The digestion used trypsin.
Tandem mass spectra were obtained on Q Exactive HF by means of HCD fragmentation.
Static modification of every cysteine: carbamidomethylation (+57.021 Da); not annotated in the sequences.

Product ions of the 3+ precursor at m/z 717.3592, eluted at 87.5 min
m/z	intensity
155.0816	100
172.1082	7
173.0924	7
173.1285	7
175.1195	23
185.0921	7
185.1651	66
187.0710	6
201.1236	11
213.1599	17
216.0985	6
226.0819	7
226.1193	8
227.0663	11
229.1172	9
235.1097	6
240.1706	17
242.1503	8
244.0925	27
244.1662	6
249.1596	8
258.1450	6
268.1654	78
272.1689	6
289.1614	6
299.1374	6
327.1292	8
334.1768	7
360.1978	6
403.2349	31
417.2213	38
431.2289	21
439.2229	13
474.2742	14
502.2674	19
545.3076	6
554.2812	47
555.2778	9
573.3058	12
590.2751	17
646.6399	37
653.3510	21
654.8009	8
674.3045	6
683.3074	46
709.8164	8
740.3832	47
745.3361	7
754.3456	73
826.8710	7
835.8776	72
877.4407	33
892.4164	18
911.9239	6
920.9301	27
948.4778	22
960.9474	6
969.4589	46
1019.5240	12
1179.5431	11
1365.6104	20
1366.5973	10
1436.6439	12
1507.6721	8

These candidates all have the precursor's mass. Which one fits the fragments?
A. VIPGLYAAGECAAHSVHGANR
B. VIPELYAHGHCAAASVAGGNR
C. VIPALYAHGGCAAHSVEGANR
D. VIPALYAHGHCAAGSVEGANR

Option: A; peptide: VIPGLYAAGECAAHSVHGANR. How many b and y ions does each candidate match? 24 for A, 6 for B, 7 for C and 7 for D.

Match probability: 99%
Fragment ions: 155.0816 -> PG internal, 175.1195 -> y1, 185.1651 -> a2, 187.0710 -> GE internal, 213.1599 -> b2, 235.1097 -> YA internal, 268.1654 -> IPG internal, 289.1614 -> y2, 334.1768 -> GLY internal, 360.1978 -> y3, 417.2213 -> y4, 431.2289 -> PGLY internal, 439.2229 -> y8++, 502.2674 -> PGLYA internal, 554.2812 -> y5, 573.3058 -> PGLYAA internal, 590.2751 -> y11++, 646.6399 -> y19+++, 653.3510 -> y6, 654.8009 -> y12++, 674.3045 -> y13-H2O++, 683.3074 -> y13++, 709.8164 -> y14-H2O++, 740.3832 -> y7, 745.3361 -> y15-H2O++, 754.3456 -> y15++, 826.8710 -> y16-H2O++, 835.8776 -> y16++, 877.4407 -> y8, 892.4164 -> y17++, 911.9239 -> y18-H2O++, 920.9301 -> y18++, 948.4778 -> y9, 960.9474 -> y19-NH3++, 969.4589 -> y19++, 1019.5240 -> y10, 1179.5431 -> y11, 1365.6104 -> y13, 1436.6439 -> y14, 1507.6721 -> y15